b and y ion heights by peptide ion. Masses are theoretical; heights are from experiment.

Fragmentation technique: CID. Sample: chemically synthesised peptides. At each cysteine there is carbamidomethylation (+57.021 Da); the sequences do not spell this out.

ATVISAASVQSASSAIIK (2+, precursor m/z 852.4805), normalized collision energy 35
260.1969,6 "y2"
272.1605,2 "b3"
373.2809,18 "y3"
385.2445,3 "b4"
444.3181,15 "y4"
452.7585,1 "y9²⁺"
472.2766,4 "b5"
502.2928,1 "y10²⁺"
531.3501,75 "y5"
543.3137,6 "b6"
581.3273,1 "y12²⁺"
614.3508,15 "b7"
618.3821,53 "y6"
660.3619,3 "y14²⁺"
689.4192,41 "y7"
701.3828,17 "b8"
716.9039,13 "y15²⁺"
766.4381,5 "y16²⁺"
776.4512,67 "y8"
800.4512,29 "b9"
816.9620,12 "y17²⁺"
904.5098,100 "y9"
928.5098,21 "b10"
1003.5782,34 "y10"
1015.5419,24 "b11"
1086.5790,18 "b12"
1090.6102,62 "y11"
1161.6473,35 "y12"
1173.6110,57 "b13"
1232.6844,15 "y13"
1260.6431,9 "b14"
1319.7166,23 "y14"
1331.6802,18 "b15"
1432.8005,2 "y15"
1444.7642,24 "b16"
1557.8483,33 "b17"

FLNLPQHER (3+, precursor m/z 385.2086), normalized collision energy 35
175.1190,17 "y1"
221.1139,1 "y3²⁺"
261.1598,19 "b2"
285.1432,1 "y4²⁺"
304.1616,2 "y2"
333.6695,32 "y5²⁺"
375.2027,9 "b3"
390.2116,2 "y6²⁺"
425.7321,1 "b7²⁺"
441.2205,4 "y3"
447.2330,100 "y7²⁺"
488.2867,2 "b4"
490.2534,2 "b8²⁺"
503.7751,21 "y8²⁺"
569.2791,1 "y4"
585.3395,5 "b5"
666.3318,18 "y5"
713.3981,1 "b6"
779.4158,1 "y6"
893.4588,1 "y7"

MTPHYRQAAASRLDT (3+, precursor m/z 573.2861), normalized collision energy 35
233.0954,4 "b2"
234.1072,1 "b4²⁺"
235.0925,2 "y2"
296.1585,1 "y5²⁺"
330.1482,1 "b3"
331.6770,1 "y6²⁺"
348.1765,1 "y3"
367.1956,1 "y7²⁺"
393.6894,1 "b6²⁺"
402.7141,1 "y8²⁺"
457.7187,3 "b7²⁺"
466.7434,5 "y9²⁺"
467.2071,5 "b4"
493.2373,6 "b8²⁺"
504.2776,1 "y4"
528.7558,6 "b9²⁺"
544.7940,3 "y10²⁺"
564.2744,3 "b10²⁺"
591.3097,2 "y5"
607.7904,1 "b11²⁺"
626.3256,20 "y11²⁺"
630.2704,1 "b5"
662.3468,6 "y6"
685.8409,1 "b12²⁺"
694.8551,18 "y12²⁺"
733.3839,6 "y7"
742.3830,1 "b13²⁺"
743.3815,100 "y13²⁺"
793.9053,7 "y14²⁺"
799.8964,4 "b14²⁺"
804.4210,1 "y8"
914.4301,1 "b7"
932.4796,1 "y9"
985.4672,1 "b8"
1056.5044,1 "b9"